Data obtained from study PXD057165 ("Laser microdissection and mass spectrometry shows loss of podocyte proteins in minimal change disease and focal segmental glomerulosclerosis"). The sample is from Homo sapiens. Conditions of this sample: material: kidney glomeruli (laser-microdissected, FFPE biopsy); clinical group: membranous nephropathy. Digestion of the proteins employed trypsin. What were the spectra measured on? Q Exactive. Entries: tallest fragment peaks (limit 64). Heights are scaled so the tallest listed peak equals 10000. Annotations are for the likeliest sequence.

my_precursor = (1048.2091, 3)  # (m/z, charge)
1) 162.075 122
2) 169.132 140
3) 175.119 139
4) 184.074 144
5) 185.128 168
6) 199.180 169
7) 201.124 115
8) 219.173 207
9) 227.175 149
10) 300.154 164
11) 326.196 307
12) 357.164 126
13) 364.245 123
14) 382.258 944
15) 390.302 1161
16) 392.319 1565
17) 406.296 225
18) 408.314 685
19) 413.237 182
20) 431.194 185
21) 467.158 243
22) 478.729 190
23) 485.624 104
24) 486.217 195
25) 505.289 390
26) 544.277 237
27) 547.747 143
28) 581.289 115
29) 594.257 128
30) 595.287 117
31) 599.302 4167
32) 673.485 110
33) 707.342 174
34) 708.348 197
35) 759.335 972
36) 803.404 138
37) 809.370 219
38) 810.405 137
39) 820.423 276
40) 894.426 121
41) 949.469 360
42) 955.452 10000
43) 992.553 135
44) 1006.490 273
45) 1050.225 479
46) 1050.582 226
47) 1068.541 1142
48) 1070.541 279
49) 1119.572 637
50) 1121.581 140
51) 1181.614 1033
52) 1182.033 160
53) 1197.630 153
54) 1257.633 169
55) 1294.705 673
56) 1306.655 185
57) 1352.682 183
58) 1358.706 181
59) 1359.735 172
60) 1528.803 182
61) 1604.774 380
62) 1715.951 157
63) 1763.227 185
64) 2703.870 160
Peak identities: b2 at 185.128 | internal LI-CO at 199.180 | internal LI at 227.175 | y5²⁺ at 300.154 | b4 at 413.237 | internal LGEM at 431.194 | b5 at 544.277 | y5-H2O at 581.289 | y5 at 599.302 | b6 at 707.342 | y6 at 759.335 | b7 at 820.423 | b8 at 949.469 | y8 at 955.452 | b9 at 1006.490 | y9 at 1068.541 | b10 at 1119.572 | y10 at 1181.614 | y11 at 1294.705 | b15 at 1604.774
ID: ALIDMYIEGIADLGEMILLLPVC[+57.0215]PPEEK - 99%
Elemental formula: C142H232N30O43S3
Theoretical neutral mass: 3141.6052 Da
Precursor mass error: +0.1 ppm
Intensity explained: 65%
Bonds covered: 15 of 27
From protein: Glutathione S-transferase A1 (GSTA1, P08263)
Residues: 90-117
Protein's organism: Homo sapiens